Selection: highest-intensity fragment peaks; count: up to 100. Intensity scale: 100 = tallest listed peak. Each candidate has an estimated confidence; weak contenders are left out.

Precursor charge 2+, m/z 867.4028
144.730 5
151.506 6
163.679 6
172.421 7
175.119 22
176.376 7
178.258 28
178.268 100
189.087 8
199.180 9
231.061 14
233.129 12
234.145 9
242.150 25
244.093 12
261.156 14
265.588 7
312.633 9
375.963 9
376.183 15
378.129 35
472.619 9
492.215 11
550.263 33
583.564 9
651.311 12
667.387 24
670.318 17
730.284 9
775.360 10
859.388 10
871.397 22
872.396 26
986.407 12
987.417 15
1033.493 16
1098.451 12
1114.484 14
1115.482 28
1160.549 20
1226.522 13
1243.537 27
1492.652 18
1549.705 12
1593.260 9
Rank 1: IQDDQTTYVFFDNK, probability 0.90
Modified residues: none | Calculated mass: 1732.7944 Da | Precursor error: -2.0 ppm | Matched intensity: 14% | Cleavages seen: 5 of 13 | Source protein: Junctional adhesion molecule C (JAM3, A0A2I3NHG4) | Position in protein: 89-102 | Precursor neutral mass: 1732.791 Da
Peak annotations:
242.150	b2
261.156	y2
376.183	y3
670.318	y5
1033.493	y8
1492.652	y12

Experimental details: Proteins were digested with trypsin. Spectra from Orbitrap Fusion Lumos, fragmentation method HCD.